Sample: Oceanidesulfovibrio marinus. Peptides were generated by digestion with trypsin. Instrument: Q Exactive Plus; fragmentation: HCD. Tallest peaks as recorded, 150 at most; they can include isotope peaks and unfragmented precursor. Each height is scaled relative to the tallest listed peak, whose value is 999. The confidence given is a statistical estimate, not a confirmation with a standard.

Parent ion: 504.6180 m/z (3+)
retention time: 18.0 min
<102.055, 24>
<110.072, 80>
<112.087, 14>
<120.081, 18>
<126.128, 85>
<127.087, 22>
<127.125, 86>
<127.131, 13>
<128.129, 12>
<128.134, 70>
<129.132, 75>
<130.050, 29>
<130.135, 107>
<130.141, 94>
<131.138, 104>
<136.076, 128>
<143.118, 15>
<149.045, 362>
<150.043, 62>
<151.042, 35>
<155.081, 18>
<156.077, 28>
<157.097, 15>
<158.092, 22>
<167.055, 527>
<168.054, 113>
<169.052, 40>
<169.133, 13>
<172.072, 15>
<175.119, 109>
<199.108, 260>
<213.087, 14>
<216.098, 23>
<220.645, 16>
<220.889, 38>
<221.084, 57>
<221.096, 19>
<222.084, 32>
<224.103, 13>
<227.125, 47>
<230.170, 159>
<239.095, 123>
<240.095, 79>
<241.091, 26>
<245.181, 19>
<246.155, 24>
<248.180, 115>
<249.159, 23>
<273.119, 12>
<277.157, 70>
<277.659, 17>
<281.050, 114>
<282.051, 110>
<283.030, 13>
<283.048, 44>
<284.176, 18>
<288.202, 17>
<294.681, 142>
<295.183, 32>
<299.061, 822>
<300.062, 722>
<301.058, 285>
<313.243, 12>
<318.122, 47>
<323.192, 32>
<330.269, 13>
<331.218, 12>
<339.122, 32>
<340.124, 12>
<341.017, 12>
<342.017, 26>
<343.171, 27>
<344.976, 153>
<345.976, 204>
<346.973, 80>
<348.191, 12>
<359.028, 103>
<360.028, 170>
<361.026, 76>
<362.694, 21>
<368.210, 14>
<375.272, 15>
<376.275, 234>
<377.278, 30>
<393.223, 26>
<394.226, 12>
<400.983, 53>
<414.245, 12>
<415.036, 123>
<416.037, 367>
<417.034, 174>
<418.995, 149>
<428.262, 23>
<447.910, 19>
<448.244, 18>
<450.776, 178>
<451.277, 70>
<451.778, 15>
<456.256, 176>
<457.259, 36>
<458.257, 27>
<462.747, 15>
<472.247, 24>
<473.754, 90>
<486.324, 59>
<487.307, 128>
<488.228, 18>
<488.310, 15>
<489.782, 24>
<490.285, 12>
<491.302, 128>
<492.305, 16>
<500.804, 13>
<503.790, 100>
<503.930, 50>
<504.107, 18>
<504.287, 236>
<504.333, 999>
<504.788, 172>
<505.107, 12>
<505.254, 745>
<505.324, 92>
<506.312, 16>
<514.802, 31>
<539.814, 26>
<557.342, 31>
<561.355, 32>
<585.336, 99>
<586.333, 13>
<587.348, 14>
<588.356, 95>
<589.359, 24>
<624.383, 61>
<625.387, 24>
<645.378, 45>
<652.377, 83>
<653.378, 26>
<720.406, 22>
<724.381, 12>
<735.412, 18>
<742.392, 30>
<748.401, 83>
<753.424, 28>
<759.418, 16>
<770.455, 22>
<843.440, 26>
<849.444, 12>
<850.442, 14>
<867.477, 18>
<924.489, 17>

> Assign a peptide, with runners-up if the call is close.
RGELPVTNGPDK(+229.16) (0.99)

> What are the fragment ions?
y1 +K(+229.16) = 376.275, y2 +D = 491.302, y2 2+ = 246.155, y3 +P = 588.356, y3 2+ = 294.681, y4 +G = 645.378, y4 2+ = 323.192, y5 +N = 759.418, y9 2+ = 585.336, b3 +RGE = 343.171, b4 +L = 456.256, b5 2+ +P = 277.157, b6 +V = 652.377, b7 +T = 753.424, b9 +NG = 924.489, b9 2+ = 462.747, y5-NH3 = 742.392, y6-NH3 = 843.440, b7-H2O = 735.412, b7-H2O 2+ = 368.210, b8-NH3 = 850.442, a4 = 428.262, a6 = 624.383, imm(E) = 102.055, imm(R-NH3) = 112.087, cleaved tag = 230.170, reporter ion = 126.128, reporter ion = 127.125, reporter ion = 127.131, reporter ion = 128.129, reporter ion = 128.134, reporter ion = 129.132, reporter ion = 130.135, reporter ion = 130.141, reporter ion = 131.138, b5 2+ 13C = 277.659, y3 2+ 13C = 295.183, y1 13C = 377.278, b4 13C = 457.259, y2 13C = 492.305, y3 13C = 589.359, a6 13C = 625.387, b6 13C = 653.378